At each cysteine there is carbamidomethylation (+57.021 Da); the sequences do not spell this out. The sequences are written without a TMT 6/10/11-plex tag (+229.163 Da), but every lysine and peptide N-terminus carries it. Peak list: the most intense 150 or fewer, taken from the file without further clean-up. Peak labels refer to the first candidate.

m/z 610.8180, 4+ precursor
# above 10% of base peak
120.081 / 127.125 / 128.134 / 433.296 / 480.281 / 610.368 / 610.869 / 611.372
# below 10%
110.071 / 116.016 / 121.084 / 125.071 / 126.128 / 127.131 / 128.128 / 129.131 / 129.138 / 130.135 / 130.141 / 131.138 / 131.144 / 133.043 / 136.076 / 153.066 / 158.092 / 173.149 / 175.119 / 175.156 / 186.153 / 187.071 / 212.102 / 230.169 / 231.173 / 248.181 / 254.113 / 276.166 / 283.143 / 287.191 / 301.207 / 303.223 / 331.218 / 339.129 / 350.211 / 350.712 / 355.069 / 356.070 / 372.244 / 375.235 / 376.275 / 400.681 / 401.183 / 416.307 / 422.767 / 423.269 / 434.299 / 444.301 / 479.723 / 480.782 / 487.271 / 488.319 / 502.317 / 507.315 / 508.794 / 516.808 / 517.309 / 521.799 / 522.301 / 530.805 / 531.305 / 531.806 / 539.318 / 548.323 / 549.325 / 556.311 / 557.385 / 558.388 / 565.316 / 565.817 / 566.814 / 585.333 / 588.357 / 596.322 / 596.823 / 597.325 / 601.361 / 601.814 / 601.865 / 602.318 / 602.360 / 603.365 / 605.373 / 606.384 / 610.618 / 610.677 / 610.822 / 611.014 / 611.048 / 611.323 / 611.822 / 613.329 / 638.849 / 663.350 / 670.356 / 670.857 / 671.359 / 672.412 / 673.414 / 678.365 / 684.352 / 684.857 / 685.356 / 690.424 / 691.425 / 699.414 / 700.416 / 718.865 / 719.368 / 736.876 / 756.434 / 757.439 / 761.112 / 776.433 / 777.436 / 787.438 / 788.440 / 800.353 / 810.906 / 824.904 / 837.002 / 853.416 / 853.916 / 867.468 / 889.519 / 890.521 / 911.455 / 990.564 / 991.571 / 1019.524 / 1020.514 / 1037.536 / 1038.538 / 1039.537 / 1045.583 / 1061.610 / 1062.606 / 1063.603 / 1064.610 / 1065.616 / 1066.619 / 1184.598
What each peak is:
mz,ion
175.119,y1 +R
276.166,y2 +T
375.235,y3 +V
488.319,y4 +L
602.360,y5 +N
699.414,y6 +P
350.211,y6^2+
756.434,y7 +G
301.207,b1 +A
372.244,b2 +A
487.271,b3 +D
422.767,b4^2+ +K
480.281,b5^2+ +D
530.805,b6^2+ +T
684.352,b8^2+ +CF
158.092,y1-NH3
585.333,y5-NH3
867.468,y8-H2O
521.799,b6-H2O^2+
601.814,b7-H2O^2+
718.865,b9-H2O^2+
610.822,precursor^4+
120.081,Imm-F
133.043,Imm-C(cam)
230.169,whole tag
126.128,reporter ion
127.125,reporter ion
127.131,reporter ion
128.128,reporter ion
128.134,reporter ion
129.131,reporter ion
129.138,reporter ion
130.135,reporter ion
130.141,reporter ion
131.138,reporter ion
131.144,reporter ion
121.084,Imm-F isotope
231.173,whole tag isotope
350.712,y6^2+ isotope
423.269,b4^2+ isotope
480.782,b5^2+ isotope
522.301,b6-H2O^2+ isotope
531.305,b6^2+ isotope
531.806,b6^2+ 2nd isotope
602.318,b7-H2O^2+ isotope
603.365,y5 isotope
684.857,b8^2+ isotope
685.356,b8^2+ 2nd isotope
700.416,y6 isotope
719.368,b9-H2O^2+ isotope
757.439,y7 isotope
Hits:
#1 AADKDTCFSTEGPNLVTR: very high, 99%
Theoretical neutral mass: 2439.2470 Da
Share of listed intensity explained: 34%
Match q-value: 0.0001
Protein's organism: Mus musculus
Observed mass: 2439.243 Da
Order not shown by the fragments: C7-F8, S9-E11

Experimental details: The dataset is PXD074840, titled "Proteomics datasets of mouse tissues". Sample source (organism): Mus musculus. The sample: strain: C57BL/6N; sex: male and female mixed in TMT set. The protease used was trypsin. Instrument: Orbitrap Exploris 240; fragmentation: HCD.